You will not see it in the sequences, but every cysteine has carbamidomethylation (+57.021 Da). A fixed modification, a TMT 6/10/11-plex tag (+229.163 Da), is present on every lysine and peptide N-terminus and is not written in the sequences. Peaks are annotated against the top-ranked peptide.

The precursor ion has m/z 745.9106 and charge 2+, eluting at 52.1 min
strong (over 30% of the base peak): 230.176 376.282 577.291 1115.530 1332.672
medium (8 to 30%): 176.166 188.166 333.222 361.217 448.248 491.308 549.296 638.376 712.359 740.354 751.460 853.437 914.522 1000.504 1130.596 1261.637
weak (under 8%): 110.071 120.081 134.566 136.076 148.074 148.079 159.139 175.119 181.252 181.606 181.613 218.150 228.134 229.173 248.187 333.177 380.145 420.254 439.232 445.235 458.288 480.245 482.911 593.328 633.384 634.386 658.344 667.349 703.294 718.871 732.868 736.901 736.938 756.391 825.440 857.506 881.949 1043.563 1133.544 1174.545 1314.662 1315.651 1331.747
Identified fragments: {"y1": 376.282, "y2": 491.308, "y3": 638.376, "y4": 751.460, "y5": 914.522, "y6": 1043.563, "y7": 1130.596, "b1": 361.217, "b2": 448.248, "b3": 577.291, "b4": 740.354, "b5": 853.437, "b6": 1000.504, "b7": 1115.530, "a1": 333.222, "a2": 420.254, "a3": 549.296, "a4": 712.359, "a5": 825.440, "precursor-H2O^2": 736.901, "internal SEY": 380.145, "imm. F": 120.081, "imm. Y": 136.076}
Peptide: MSEYLFDK
Estimated confidence: firm, 99%
Modified residues: only the fixed ones
Molecular formula: C63[13C]8H109N11[15N]2O19S
Calculated mass: 1489.7892 Da
Precursor mass error: +11.7 ppm
Matched intensity: 54%
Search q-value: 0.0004
Species: Escherichia coli
Termini: one end was not made by the enzyme

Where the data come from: Taxon: Escherichia coli. Recorded for this sample: strain: DH5-alpha; material: cell lysate digest; medium: LB broth. Enzymatic digestion was performed using trypsin. For these measurements the instrument was Orbitrap Fusion and fragmentation was done by HCD.